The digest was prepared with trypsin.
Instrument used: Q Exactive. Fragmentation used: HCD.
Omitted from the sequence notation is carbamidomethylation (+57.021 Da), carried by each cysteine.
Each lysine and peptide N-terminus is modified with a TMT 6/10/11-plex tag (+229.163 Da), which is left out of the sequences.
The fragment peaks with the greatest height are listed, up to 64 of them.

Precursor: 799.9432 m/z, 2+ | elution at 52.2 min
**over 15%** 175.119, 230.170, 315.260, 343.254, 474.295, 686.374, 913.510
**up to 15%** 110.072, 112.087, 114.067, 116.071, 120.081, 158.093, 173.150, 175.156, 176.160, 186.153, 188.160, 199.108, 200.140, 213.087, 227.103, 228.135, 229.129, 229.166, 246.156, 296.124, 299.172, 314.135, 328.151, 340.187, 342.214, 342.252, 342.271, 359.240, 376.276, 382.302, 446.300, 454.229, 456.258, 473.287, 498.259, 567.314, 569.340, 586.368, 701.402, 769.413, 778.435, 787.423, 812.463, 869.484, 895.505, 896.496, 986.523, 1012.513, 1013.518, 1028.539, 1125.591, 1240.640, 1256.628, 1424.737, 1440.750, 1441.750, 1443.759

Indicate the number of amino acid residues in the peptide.
A total of 12 residues.

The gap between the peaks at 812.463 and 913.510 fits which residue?
The two peaks differ by 101.047; this matches threonine (T), residue mass 101.048.

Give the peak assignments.
mz,ion
175.119,y1 +R
246.156,y2 +A
359.240,y3 +L
473.287,y4 +N
586.368,y5 +I
812.463,y7 +PE
913.510,y8 +T
1028.539,y9 +D
1125.591,y10 +P
1256.628,y11 +M
343.254,b1 +I
474.295,b2 +M
686.374,b4 +PD
787.423,b5 +T
1013.518,b7 +PE
1240.640,b9 +IN
158.093,y1-NH3
229.129,y2-NH3
342.214,y3-NH3
456.258,y4-NH3
569.340,y5-NH3
895.505,y8-H2O
769.413,b5-H2O
315.260,a1
446.300,a2
199.108,int. TP
200.140,int. IN-CO
213.087,int. PD
227.103,int. PE
228.135,int. IN
296.124,int. PDT-H2O
299.172,int. NLA
314.135,int. PDT
328.151,int. TPE
340.187,int. PEI
454.229,int. PEIN
567.314,int. PEINL
112.087,imm(R-NH3)
230.170,tag ion

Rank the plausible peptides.
1. IMPDTPEINLAR | 99%